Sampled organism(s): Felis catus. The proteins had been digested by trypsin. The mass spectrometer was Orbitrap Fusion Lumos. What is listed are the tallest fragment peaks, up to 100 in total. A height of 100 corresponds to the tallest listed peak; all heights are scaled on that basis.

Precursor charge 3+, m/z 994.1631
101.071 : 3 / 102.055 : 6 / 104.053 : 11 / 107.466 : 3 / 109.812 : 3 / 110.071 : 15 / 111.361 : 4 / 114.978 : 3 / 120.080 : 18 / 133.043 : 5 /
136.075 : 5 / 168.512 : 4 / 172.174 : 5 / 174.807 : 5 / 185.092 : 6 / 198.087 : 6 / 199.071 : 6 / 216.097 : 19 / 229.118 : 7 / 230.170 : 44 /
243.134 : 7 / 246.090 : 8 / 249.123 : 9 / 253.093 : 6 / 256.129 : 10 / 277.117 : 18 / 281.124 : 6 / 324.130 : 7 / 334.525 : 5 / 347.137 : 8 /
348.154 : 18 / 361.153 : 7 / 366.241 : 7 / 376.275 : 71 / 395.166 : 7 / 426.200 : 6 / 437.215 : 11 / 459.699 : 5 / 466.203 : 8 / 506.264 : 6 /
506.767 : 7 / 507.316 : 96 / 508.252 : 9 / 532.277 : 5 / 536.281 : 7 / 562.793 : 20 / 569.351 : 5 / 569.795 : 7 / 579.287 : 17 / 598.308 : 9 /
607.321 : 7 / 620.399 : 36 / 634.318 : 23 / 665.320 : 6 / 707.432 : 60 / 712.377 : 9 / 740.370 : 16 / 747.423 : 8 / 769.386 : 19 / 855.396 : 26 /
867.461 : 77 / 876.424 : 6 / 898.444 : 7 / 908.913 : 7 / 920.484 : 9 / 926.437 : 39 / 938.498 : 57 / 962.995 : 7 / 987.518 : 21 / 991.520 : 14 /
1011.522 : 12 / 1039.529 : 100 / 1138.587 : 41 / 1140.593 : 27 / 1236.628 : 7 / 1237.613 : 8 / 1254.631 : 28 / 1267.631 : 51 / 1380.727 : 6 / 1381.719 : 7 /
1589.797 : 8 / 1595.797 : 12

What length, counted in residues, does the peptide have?
Number of residues: 26.

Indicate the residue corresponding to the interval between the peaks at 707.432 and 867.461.
Taking the difference yields 160.029, in agreement with cysteine (C) with carbamidomethylation, residue mass 160.031.

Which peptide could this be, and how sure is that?
FEALAAHDALVELSGAMNTTAC(cam)SLMK(tmt) [0.99]

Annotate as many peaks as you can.
102.055 immonium E, 104.053 immonium M, 110.071 immonium H, 120.080 immonium F, 133.043 immonium C(cam), 198.087 internal-NT-H2O, 216.097 internal-NT, 229.118 internal-VE, 230.170 cleaved tag, 243.134 internal-EL, 246.090 internal-MN, 249.123 a2, 253.093 internal-HD, 277.117 b2, 324.130 internal-AHD, 347.137 internal-MNT, 348.154 b3, 361.153 internal-C(cam)SL, 376.275 y1, 395.166 internal-AAHD, 437.215 internal-HDAL, 507.316 y2, 532.277 b5, 569.795 b11²⁺, 620.399 y3, 634.318 b12²⁺, 707.432 y4, 712.377 a7, 740.370 b7, 855.396 b8, 867.461 y5, 898.444 a9, 920.484 y6-H2O, 926.437 b9, 938.498 y6, 1138.587 b11, 1140.593 y8, 1236.628 y9-H2O, 1237.613 y9-NH3, 1254.631 y9, 1267.631 b12, 1595.797 b16

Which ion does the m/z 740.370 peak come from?
m/z 740.370: b7, the first 7 residues (FEALAAH), charge 1+.

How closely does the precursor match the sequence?
The theoretical m/z is 994.1642, which gives an error of -1.1 ppm.